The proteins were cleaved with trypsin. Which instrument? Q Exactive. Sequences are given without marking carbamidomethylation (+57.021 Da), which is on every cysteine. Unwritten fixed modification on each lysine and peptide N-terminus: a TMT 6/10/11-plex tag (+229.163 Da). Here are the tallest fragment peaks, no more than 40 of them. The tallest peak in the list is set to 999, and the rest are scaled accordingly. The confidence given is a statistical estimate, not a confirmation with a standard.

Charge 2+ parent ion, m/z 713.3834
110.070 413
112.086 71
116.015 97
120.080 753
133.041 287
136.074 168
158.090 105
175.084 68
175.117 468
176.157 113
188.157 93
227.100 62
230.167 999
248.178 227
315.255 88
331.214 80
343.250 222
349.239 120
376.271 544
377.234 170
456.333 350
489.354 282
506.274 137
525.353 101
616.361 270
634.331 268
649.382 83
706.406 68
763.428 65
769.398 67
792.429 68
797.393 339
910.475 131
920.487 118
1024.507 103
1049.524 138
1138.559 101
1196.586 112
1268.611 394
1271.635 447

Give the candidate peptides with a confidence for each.
FEQYINNLR (0.99)

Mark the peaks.
| m/z | ion |
|---|---|
| 230.167 | intact tag |
| 120.080 | imm(F) |
| 175.117 | y1 |
| 797.393 | b4 |
| 634.331 | b3 |
| 377.234 | b1 |
| 136.074 | imm(Y) |
| 1049.524 | y8 |
| 506.274 | b2 |
| 910.475 | b5 |
| 349.239 | a1 |
| 920.487 | y7 |
| 158.090 | y1-17 |
| 1138.559 | b7 |
| 112.086 | imm(R-17) |
| 792.429 | y6 |
| 769.398 | a4 |

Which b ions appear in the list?
b1, b2, b3, b4, b5 and b7.

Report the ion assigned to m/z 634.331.
m/z 634.331 is b3: the first 3 residues (FEQ), charge 1+.